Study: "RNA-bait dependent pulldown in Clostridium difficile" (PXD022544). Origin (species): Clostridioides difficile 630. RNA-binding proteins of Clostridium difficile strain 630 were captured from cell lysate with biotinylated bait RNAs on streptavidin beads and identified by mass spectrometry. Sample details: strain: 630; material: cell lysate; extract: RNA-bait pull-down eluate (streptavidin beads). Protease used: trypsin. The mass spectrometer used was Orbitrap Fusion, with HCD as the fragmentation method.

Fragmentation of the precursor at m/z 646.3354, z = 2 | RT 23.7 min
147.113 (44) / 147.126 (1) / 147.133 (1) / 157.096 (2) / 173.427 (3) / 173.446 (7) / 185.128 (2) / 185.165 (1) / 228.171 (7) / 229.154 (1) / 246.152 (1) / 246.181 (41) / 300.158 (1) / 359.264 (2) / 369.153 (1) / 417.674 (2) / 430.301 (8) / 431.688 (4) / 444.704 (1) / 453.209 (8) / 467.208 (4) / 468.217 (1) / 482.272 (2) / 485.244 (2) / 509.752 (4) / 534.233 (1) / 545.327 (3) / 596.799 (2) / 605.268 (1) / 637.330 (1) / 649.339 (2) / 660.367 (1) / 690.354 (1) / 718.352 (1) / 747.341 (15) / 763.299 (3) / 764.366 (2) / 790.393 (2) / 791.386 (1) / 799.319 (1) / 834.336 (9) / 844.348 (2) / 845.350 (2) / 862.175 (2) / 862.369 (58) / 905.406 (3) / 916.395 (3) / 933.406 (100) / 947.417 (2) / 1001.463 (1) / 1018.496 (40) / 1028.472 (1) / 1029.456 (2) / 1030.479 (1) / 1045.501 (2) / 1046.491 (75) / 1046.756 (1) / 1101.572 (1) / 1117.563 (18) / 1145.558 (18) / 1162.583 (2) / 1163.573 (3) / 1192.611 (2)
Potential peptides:
- VGGDRFDDAIVK - 0.99
Modified residues: none | Precursor error: -0.4 ppm | Bond coverage: 9 of 11 | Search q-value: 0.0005 | From protein: Cell shape-determining protein MreB (mreB1, Q18CM0) | Position in protein: 180-191 | Order not shown by the fragments: G3-D4, F6-D7
Ion assignments:
147.113 (44) y(1) / 147.126 (1) n/a / 147.133 (1) n/a / 157.096 (2) b(2) / 173.427 (3) n/a / 173.446 (7) n/a / 185.128 (2) internal AI / 185.165 (1) n/a / 228.171 (7) y(2)-H2O / 229.154 (1) y(2)-NH3 / 246.152 (1) n/a / 246.181 (41) y(2) / 300.158 (1) internal DAI / 359.264 (2) y(3) / 369.153 (1) n/a / 417.674 (2) n/a / 430.301 (8) y(4) / 431.688 (4) b(8)++ / 444.704 (1) n/a / 453.209 (8) n/a / 467.208 (4) b(9)++ / 468.217 (1) b(5)-NH3 / 482.272 (2) y(8)++ / 485.244 (2) b(5) / 509.752 (4) n/a / 534.233 (1) internal DRFD / 545.327 (3) y(5) / 596.799 (2) y(11)++ / 605.268 (1) n/a / 637.330 (1) prec-H2O++ / 649.339 (2) n/a / 660.367 (1) n/a / 690.354 (1) n/a / 718.352 (1) n/a / 747.341 (15) b(7) / 763.299 (3) n/a / 764.366 (2) n/a / 790.393 (2) y(7)-NH3 / 791.386 (1) n/a / 799.319 (1) n/a / 834.336 (9) n/a / 844.348 (2) b(8)-H2O / 845.350 (2) b(8)-NH3 / 862.175 (2) n/a / 862.369 (58) b(8) / 905.406 (3) a(9) / 916.395 (3) n/a / 933.406 (100) b(9) / 947.417 (2) n/a / 1001.463 (1) n/a / 1018.496 (40) a(10) / 1028.472 (1) b(10)-H2O / 1029.456 (2) b(10)-NH3 / 1030.479 (1) n/a / 1045.501 (2) n/a / 1046.491 (75) b(10) / 1046.756 (1) n/a / 1101.572 (1) n/a / 1117.563 (18) y(10)-H2O / 1145.558 (18) b(11) / 1162.583 (2) n/a / 1163.573 (3) n/a / 1192.611 (2) y(11)